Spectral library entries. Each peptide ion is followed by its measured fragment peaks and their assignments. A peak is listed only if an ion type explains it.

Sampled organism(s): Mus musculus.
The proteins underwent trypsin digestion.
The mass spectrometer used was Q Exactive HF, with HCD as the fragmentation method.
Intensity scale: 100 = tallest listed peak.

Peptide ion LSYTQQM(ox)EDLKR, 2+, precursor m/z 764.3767
136.075 [100%] "immonium Y"
175.119 [80%] "y1"
416.296 [19%] "y3"
871.455 [18%] "y7-CH4SO"
173.128 [17%] "a2"
743.402 [16%] "y6-CH4SO"
101.071 [16%] "immonium Q"
346.175 [15%] "b3-H2O"
935.457 [15%] "y7"
1100.565 [13%] "y9-CH4SO"
1164.559 [13%] "y9"
999.514 [12%] "y8-CH4SO"
531.323 [11%] "y4"
807.395 [10%] "y6"
201.122 [9%] "b2"
1045.506 [9%] "y8-H2O"
Confidence: 99%